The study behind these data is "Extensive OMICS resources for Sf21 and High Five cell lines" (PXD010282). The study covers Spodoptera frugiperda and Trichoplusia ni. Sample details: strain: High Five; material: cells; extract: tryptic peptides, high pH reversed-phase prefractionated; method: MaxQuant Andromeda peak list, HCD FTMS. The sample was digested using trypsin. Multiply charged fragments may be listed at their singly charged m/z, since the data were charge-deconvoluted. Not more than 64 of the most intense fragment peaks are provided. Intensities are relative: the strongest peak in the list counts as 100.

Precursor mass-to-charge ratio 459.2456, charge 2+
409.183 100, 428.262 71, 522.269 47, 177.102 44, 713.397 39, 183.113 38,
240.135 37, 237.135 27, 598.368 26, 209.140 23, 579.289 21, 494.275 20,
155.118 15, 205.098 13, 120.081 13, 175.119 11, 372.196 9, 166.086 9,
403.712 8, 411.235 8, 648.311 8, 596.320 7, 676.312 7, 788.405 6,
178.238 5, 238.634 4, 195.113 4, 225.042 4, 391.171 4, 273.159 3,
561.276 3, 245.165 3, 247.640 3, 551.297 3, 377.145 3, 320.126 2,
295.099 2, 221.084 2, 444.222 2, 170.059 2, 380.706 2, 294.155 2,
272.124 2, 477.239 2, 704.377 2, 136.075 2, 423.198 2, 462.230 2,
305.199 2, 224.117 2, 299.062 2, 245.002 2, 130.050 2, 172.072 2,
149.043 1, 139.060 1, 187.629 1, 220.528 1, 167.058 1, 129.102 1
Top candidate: GFDGIPGVR (high)
Chemical formula: C41H64N12O12
Monoisotopic mass: 916.4767 Da
Mass error: -0.0 ppm
Bond coverage: 5 of 8
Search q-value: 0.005
Taxon: Trichoplusia ni
Peak assignments: 120.081 immonium F; 175.119 y_1; 177.102 a_2; 205.098 b_2; 320.126 b_3; 377.145 b_4; 411.235 y_4-NH3; 428.262 y_4; 598.368 y_6; 713.397 y_7